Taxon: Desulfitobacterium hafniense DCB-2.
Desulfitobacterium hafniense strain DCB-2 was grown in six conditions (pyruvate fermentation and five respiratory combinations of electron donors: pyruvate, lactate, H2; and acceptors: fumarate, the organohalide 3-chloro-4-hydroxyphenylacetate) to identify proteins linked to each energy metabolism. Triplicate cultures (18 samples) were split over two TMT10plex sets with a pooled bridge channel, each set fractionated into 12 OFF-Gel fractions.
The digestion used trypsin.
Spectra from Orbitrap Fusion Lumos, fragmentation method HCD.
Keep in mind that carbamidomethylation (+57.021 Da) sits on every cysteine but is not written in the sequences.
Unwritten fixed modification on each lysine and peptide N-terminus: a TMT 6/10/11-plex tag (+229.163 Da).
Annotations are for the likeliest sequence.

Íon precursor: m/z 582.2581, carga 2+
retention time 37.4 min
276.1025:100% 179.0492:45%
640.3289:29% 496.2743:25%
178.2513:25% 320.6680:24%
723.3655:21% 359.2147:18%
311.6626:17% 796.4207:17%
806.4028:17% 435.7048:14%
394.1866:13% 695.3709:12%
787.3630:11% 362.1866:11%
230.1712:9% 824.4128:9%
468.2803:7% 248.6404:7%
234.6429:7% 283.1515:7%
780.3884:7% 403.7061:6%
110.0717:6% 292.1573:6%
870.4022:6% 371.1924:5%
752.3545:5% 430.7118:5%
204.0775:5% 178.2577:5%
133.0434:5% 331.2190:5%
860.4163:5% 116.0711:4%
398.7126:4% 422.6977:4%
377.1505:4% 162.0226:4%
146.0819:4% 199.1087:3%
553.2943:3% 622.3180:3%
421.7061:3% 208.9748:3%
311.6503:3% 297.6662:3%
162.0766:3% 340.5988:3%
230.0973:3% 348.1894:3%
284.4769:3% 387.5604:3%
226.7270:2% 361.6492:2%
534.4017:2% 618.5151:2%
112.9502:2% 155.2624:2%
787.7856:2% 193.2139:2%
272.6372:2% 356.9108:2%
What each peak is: y1 +C 179.05, y2 +P 276.10, y3 +T 377.15, b1 +E 359.21, b2 +H 496.27, b4 +SG 640.33, b4++ 320.67, b5 +M(ox) 787.36, b5++ 394.19, b4-H2O 622.32, b4-H2O++ 311.66, b5-CH4SO 723.37, b6-CH4SO 824.41, b6-H2O 870.40, b6-H2O++ 435.70, a1 331.22, a2 468.28, TP internal 199.11, Imm-H 110.07, Imm-C(cam) 133.04, whole tag 230.17
Suggested sequence: EHSGM(ox)TPC
Certainty: almost certain
Alternatives: none in contention
Monoisotopic mass: 1162.4950 Da | Precursor error: +5.7 ppm | Intensity explained: 62% | Cleavages seen: 6 of 7 | Neutral mass: 1162.502 Da | Residues whose order the peaks leave open: S3-G4